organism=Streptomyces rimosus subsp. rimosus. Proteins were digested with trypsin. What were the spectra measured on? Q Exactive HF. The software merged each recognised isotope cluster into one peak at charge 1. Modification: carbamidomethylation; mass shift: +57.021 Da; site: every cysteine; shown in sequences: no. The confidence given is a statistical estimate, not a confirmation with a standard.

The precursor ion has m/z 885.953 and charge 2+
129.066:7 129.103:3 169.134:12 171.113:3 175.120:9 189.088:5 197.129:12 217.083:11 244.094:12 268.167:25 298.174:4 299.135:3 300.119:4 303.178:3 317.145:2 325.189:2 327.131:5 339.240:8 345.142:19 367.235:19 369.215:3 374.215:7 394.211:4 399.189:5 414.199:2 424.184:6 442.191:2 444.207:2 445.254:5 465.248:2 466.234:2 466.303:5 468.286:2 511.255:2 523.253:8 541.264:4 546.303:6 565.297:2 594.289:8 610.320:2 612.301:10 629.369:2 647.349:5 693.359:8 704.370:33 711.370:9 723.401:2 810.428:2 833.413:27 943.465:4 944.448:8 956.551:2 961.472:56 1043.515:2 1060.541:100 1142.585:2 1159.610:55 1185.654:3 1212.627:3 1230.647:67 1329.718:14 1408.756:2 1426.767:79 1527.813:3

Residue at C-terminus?
Arginine (R)

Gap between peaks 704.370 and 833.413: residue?
Subtraction gives 129.043, which matches the residue mass of glutamate (E) (129.043).

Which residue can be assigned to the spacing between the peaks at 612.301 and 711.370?
The spacing comes out at 99.069. That corresponds to valine (V), residue mass 99.068.

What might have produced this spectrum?
#1 GADTPVAVVQEGTTAAQR (99%)

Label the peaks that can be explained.
| m/z | ion |
|---|---|
| 175.120 | y1 |
| 303.178 | y2 |
| 374.215 | y3 |
| 445.254 | y4 |
| 546.303 | y5 |
| 647.349 | y6 |
| 704.370 | y7 |
| 833.413 | y8 |
| 961.472 | y9 |
| 1060.541 | y10 |
| 1159.610 | y11 |
| 1230.647 | y12 |
| 1329.718 | y13 |
| 1426.767 | y14 |
| 1527.813 | y15 |
| 129.066 | b2 |
| 244.094 | b3 |
| 345.142 | b4 |
| 442.191 | b5 |
| 541.264 | b6 |
| 612.301 | b7 |
| 711.370 | b8 |
| 943.465 | y9-H2O |
| 944.448 | y9-NH3 |
| 1043.515 | y10-NH3 |
| 1142.585 | y11-NH3 |
| 1212.627 | y12-H2O |
| 1408.756 | y14-H2O |
| 327.131 | b4-H2O |
| 424.184 | b5-H2O |
| 523.253 | b6-H2O |
| 594.289 | b7-H2O |
| 693.359 | b8-H2O |
| 317.145 | a4 |
| 414.199 | a5 |
| 169.134 | PV-CO internal |
| 171.113 | VA internal |
| 189.088 | DT-CO internal |
| 197.129 | PV internal |
| 217.083 | DT internal |
| 268.167 | PVA internal |
| 298.174 | TPV internal |
| 367.235 | PVAV internal |
| 369.215 | TPVA internal |
| 466.303 | PVAVV internal |

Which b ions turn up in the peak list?
b2, b3, b4, b5, b6, b7 and b8.